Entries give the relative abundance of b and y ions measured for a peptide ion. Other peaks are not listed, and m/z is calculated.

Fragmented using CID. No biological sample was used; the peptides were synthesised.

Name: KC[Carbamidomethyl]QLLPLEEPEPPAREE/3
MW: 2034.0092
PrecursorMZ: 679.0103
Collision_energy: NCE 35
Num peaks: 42
209.099 1 b3++
217.106 1 y3++
277.103 1 y2
301.151 3 y5++
322.183 1 b5++
349.677 71 y6++
370.710 1 b6++
414.198 1 y7++
417.191 1 b3
427.252 1 b7++
433.204 6 y3
462.725 100 y8++
491.773 5 b8++
504.241 3 y4
527.246 14 y9++
530.276 7 b4
556.294 47 b9++
591.767 4 y10++
601.294 14 y5
604.821 4 b10++
643.360 59 b5
648.309 1 y11++
669.342 23 b11++
696.836 76 y12++
698.347 72 y6
717.869 3 b12++
740.412 1 b6
753.378 3 y13++
801.913 7 b14++
827.389 6 y7
853.496 6 b7
873.949 1 y15++
879.964 17 b15++
924.442 49 y8
944.485 14 b16++
982.539 12 b8
1053.485 5 y9
1111.582 67 b9
1182.527 1 y10
1295.611 1 y11
1337.677 16 b11
1392.664 1 y12

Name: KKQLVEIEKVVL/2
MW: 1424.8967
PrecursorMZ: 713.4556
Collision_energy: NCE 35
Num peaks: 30
231.170 1 y2
257.197 3 b2
330.239 1 y3
363.729 1 b6++
385.256 1 b3
415.255 2 y7++
420.271 1 b7++
458.334 2 y4
464.789 1 y8++
498.340 3 b4
521.331 1 y9++
548.840 9 b9++
585.361 5 y10++
587.376 3 y5
597.408 10 b5
598.374 46 b10++
647.908 100 b11++
649.408 8 y11++
700.460 4 y6
726.451 3 b6
829.503 4 y7
839.535 6 b7
928.571 2 y8
968.578 8 b8
1041.655 1 y9
1096.672 3 b9
1169.714 1 y10
1195.741 3 b10
1294.809 1 b11
1297.809 1 y11

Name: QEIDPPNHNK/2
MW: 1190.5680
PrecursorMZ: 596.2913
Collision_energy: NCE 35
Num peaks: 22
258.108 3 b2
261.156 2 y2
305.159 1 y5++
353.685 39 y6++
371.193 3 b3
398.215 1 y3
411.199 2 y7++
466.217 1 b8++
486.219 38 b4
512.258 2 y4
523.239 3 b9++
532.262 4 y9++
583.272 3 b5
609.310 5 y5
680.325 1 b6
706.363 100 y6
794.368 1 b7
821.390 8 y7
931.427 2 b8
934.474 7 y8
1045.470 1 b9
1063.517 1 y9

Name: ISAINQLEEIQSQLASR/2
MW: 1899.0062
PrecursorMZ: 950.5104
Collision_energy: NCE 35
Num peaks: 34
272.160 1 b3
333.188 15 y3
385.245 3 b4
446.272 25 y4
499.287 3 b5
516.278 1 y9++
574.331 17 y5
627.346 11 b6
637.341 1 y11++
661.363 83 y6
701.370 1 y12++
740.430 15 b7
758.392 6 y13++
789.421 100 y7
814.934 4 y14++
850.452 10 y15++
869.473 12 b8
902.505 49 y8
998.515 23 b9
1031.548 63 y9
1111.599 32 b10
1160.591 87 y10
1239.658 27 b11
1273.675 48 y11
1326.690 7 b12
1401.733 18 y12
1454.749 13 b13
1515.776 35 y13
1567.833 17 b14
1628.860 1 y14
1638.870 14 b15
1699.897 1 y15
1725.902 4 b16
1786.929 1 y16

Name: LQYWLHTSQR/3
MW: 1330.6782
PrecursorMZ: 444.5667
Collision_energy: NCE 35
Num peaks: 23
152.092 1 y2++
175.119 2 y1
242.150 100 b2
246.132 1 y4++
303.178 1 y2
314.662 12 y5++
371.204 15 y6++
390.210 7 y3
405.213 9 b3
464.243 47 y7++
471.745 1 b7++
491.257 23 y4
515.261 1 b8++
579.291 1 b9++
591.293 2 b4
609.804 63 y9++
628.316 17 y5
704.377 2 b5
741.400 16 y6
841.436 1 b6
927.480 1 y7
942.483 1 b7
1029.515 1 b8

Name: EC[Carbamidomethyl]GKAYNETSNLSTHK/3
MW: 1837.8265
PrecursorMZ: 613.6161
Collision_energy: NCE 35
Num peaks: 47
193.113 1 y3++
236.629 1 y4++
238.102 2 b4++
284.172 6 y2
290.081 5 b2
293.171 2 y5++
347.102 1 b3
350.193 10 y6++
355.152 1 b6++
385.219 16 y3
393.709 21 y7++
412.174 1 b7++
444.233 51 y8++
472.251 77 y4
475.197 1 b4
476.695 5 b8++
508.754 23 y9++
527.219 10 b9++
546.234 7 b5
565.775 26 y10++
570.735 36 b10++
585.336 49 y5
627.756 3 b11++
647.307 18 y11++
682.826 40 y12++
684.298 11 b12++
699.378 59 y6
709.297 5 b6
727.814 4 b13++
746.873 8 y13++
775.384 89 y14++
778.338 2 b14++
786.410 100 y7
846.868 48 b15++
855.399 14 y15++
887.458 51 y8
952.383 7 b8
1016.501 8 y9
1053.431 2 b9
1130.544 1 y10
1140.463 2 b10
1254.505 1 b11
1293.607 1 y11
1364.644 1 y12
1367.590 1 b12
1454.622 1 b13
1555.669 1 b14

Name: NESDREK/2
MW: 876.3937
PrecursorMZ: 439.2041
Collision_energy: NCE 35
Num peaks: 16
147.113 5 y1
244.093 25 b2
274.145 1 y4++
276.155 3 y2
301.630 1 b5++
317.661 11 y5++
331.125 3 b3
366.151 4 b6++
382.183 24 y6++
432.257 36 y3
446.152 4 b4
547.283 11 y4
602.253 3 b5
634.315 100 y5
731.295 16 b6
763.358 5 y6

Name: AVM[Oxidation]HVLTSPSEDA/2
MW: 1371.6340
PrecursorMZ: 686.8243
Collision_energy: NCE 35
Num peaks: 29
205.082 1 y2
318.148 1 b3
334.124 2 y3
334.183 2 b6++
421.157 2 y4
428.223 3 b8++
455.207 3 b4
476.750 1 b9++
518.209 100 y5
520.266 3 b10++
528.254 2 y10++
554.276 11 b5
584.787 15 b11++
601.772 4 y11++
605.241 39 y6
642.300 47 b12++
651.306 6 y12++
667.360 30 b6
706.289 15 y7
768.407 42 b7
819.373 21 y8
855.439 71 b8
918.441 1 y9
952.492 1 b9
1039.524 5 b10
1055.500 1 y10
1168.567 9 b11
1202.536 1 y11
1283.594 1 b12

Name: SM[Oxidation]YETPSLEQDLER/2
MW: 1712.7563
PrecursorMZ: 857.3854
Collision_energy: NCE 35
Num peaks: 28
304.162 1 y2
398.138 5 b3
417.246 3 y3
495.249 1 y8++
527.181 9 b4
532.273 4 y4
543.775 1 y9++
594.299 2 y10++
628.228 20 b5
658.820 1 y11++
660.331 8 y5
725.281 1 b6
740.352 8 y12++
789.374 14 y6
812.313 2 b7
813.869 1 y13++
902.458 4 y7
925.397 6 b8
989.490 4 y8
1054.440 4 b9
1086.543 100 y9
1182.498 2 b10
1187.590 33 y10
1297.525 1 b11
1316.633 7 y11
1410.609 2 b12
1479.696 10 y12
1539.652 3 b13

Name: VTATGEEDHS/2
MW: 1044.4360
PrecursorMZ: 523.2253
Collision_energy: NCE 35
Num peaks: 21
201.123 22 b2
243.109 2 y2
272.160 1 b3
337.125 1 y6++
358.136 3 y3
373.208 16 b4
387.649 1 y7++
423.167 18 y8++
430.230 7 b5
470.704 15 b9++
473.691 22 y9++
487.178 11 y4
559.272 2 b6
616.221 10 y5
673.242 55 y6
688.315 2 b7
774.290 36 y7
803.342 1 b8
845.327 100 y8
940.401 1 b9
946.375 13 y9

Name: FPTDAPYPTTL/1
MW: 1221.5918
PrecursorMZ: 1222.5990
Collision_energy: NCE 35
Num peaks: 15
346.176 1 b3
431.250 36 y4
461.203 4 b4
532.240 11 b5
594.313 6 y5
629.293 3 b6
691.366 100 y6
762.403 31 y7
792.356 72 b7
877.430 3 y8
889.409 3 b8
978.478 8 y9
990.457 14 b9
1075.531 9 y10
1091.504 30 b10

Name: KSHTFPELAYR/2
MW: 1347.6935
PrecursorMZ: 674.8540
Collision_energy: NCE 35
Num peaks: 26
216.134 1 b2
301.158 1 b5++
326.177 5 y5++
338.182 3 y2
353.193 6 b3
409.219 4 y3
414.206 1 b7++
448.237 1 y7++
454.241 4 b4
470.748 1 b8++
506.267 1 b9++
522.303 18 y4
567.291 69 y9++
601.309 17 b5
610.807 52 y10++
651.346 5 y5
698.362 1 b6
748.399 100 y6
827.405 7 b7
895.467 69 y7
940.489 2 b8
996.515 59 y8
1011.526 3 b9
1133.574 13 y9
1174.589 7 b10
1220.606 20 y10

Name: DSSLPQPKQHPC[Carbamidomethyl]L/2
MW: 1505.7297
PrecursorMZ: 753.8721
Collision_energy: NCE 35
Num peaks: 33
203.066 1 b2
290.098 4 b3
292.133 8 y2
389.185 66 y3
391.703 1 y6++
403.182 4 b4
427.224 1 b8++
440.229 1 y7++
491.254 8 b9++
500.235 1 b5
504.258 1 y8++
526.244 5 y4
552.785 87 y9++
559.783 4 b10++
608.309 5 b11++
609.327 13 y10++
628.294 5 b6
652.843 7 y11++
654.303 5 y5
688.325 29 b12++
696.359 64 y12++
725.346 2 b7
782.398 3 y6
853.441 1 b8
879.451 93 y7
981.500 7 b9
1007.509 1 y8
1104.562 93 y9
1118.559 100 b10
1215.612 1 b11
1217.646 1 y10
1304.678 1 y11
1375.642 1 b12

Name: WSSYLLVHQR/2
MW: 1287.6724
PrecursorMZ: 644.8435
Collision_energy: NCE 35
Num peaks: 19
274.119 5 b2
303.178 21 y2
361.151 3 b3
383.240 6 y6++
440.236 100 y3
464.772 10 y7++
508.288 60 y8++
524.214 3 b4
539.305 82 y4
551.804 28 y9++
652.389 71 y5
750.382 14 b6
765.473 44 y6
849.451 11 b7
928.536 26 y7
986.509 23 b8
1015.568 36 y8
1102.600 7 y9
1114.568 11 b9